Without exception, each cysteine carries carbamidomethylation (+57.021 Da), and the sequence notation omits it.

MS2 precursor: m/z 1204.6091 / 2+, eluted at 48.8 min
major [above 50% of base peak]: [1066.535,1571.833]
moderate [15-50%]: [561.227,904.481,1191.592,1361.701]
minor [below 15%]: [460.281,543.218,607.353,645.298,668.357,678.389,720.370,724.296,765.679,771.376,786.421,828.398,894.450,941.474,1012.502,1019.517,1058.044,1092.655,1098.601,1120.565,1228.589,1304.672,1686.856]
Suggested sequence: LYPGGSFDPLGLATDPEAFAELK
Probability: 99%
Modifications: none
Error: +3.7 ppm
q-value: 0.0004
Termini: one end was not made by the enzyme
Residues whose order the peaks leave open: L1-Y2, P3-F7, P9-L10, P16-E17, A20-K23
Fragment annotation: {"y4": 460.281, "y5": 607.353, "y6": 678.389, "y8": 904.481, "y9": 1019.517, "y10": 1120.565, "y11": 1191.592, "y12": 1304.672, "y13": 1361.701, "y15": 1571.833, "y15++": 786.421, "y16": 1686.856, "y21++": 1066.535}

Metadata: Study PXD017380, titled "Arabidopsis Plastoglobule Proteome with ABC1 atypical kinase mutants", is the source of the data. The sample derives from Arabidopsis thaliana. The digestion used trypsin. These spectra were measured on Q Exactive.